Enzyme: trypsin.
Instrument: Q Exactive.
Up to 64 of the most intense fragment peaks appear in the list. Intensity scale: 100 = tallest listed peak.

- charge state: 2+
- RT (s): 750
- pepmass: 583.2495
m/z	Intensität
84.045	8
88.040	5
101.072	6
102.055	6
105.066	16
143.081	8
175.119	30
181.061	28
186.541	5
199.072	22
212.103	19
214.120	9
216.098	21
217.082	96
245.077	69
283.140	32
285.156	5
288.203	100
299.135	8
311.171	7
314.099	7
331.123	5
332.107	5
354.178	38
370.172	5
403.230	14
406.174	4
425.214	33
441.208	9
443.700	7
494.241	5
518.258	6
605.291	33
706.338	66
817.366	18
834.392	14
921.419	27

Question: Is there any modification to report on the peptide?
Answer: No, there is none to report.

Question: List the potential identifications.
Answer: DESQTSDDIR
Probability: 99%

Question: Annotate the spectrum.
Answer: imm. E-H2O at 84.05 | a1 at 88.04 | imm. Q at 101.07 | imm. E at 102.06 | y1 at 175.12 | internal SQ at 216.10 | a2 at 217.08 | b2 at 245.08 | y2 at 288.20 | b3-H2O at 314.10 | b3 at 332.11 | y3 at 403.23 | y4 at 518.26 | y5 at 605.29 | y6 at 706.34 | y7-NH3 at 817.37 | y7 at 834.39 | y8 at 921.42

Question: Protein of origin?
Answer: S-adenosylmethionine synthase (metK, A1B374), residues 194 to 203.

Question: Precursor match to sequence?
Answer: The error is -4.3 ppm, given a calculated m/z of 583.2520.